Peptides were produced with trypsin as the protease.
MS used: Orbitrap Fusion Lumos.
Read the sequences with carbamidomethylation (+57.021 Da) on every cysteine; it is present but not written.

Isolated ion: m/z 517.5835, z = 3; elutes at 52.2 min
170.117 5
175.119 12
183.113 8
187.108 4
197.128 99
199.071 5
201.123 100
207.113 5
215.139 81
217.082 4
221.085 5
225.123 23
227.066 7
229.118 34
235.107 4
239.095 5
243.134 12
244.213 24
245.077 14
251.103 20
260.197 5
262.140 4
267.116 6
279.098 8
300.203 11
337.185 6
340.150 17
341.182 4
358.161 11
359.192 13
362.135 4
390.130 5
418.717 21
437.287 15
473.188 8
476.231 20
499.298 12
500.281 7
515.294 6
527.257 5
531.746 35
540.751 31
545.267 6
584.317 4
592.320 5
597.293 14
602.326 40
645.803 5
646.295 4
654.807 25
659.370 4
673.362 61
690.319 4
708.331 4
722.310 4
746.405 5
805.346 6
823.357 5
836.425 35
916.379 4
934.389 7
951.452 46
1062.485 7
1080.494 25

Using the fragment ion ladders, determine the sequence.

Neutral precursor mass: 1549.729 Da, from m/z 517.5835 at charge 3+.

y ladder as read from the C-terminus, with water plus a proton (19.018) as the base:
y2 262.140: +243.122 = possibly D + K, or R + S
y3 359.192: +97.052 = P
y4 515.294: +156.102 = R
y5 602.326: +87.032 = S
y6 673.362: +71.036 = A
y7 836.425: +163.063 = Y
y8 951.452: +115.027 = D
y9 1080.494: +129.042 = E
From the end of the y ladder to the whole peptide (MH+): 470.24 = a gap, not read here

b ladder (N-terminus first), start = proton (1.007):
b2 243.134: +242.127 = possibly E + L/I, or K + N
b3 358.161: +115.027 = D

From b 358.161, y 1080.494 and the neutral mass: 113.09 = L/I

Combined: {242.127}DLEDYASRP{243.122}. These steps give only the mass of each gap. Any L could be I.

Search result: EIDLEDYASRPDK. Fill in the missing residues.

Gap 242.127 -> EI (242.127)
Gap 243.122 -> DK (243.122)
The peptide's calculated mass is 1549.726 Da.

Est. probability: 0.99
Fragment assignments: int(ID-CO) (201.123) | a_2 (215.139) | y_6 (673.362) | y_8 (951.452) | y_5 (602.326) | y_9-H2O++ (531.746) | y_7 (836.425) | int(ID) (229.118) | y_9++ (540.751) | y_11++ (654.807) | y_9 (1080.494) | b_2-H2O (225.123) | y_7++ (418.717) | y_8++ (476.231) | int(DY-CO) (251.103) | b_3-H2O (340.150) | int(ED) (245.077) | y_10++ (597.293) | y_3 (359.192) | b_2 (243.134) | b_3 (358.161) | int(DY) (279.098) | int(DLED) (473.188) | y_9-H2O (1062.485) | int(ED-H2O) (227.066) | y_4 (515.294) | y_6++ (337.185) | y_11-H2O++ (645.803) | int(YA-CO) (207.113) | y_3-H2O (341.182) | int(ED-CO) (217.082) | y_2 (262.140) | y_5-H2O (584.317) | int(YA) (235.107) | y_11-NH3++ (646.295)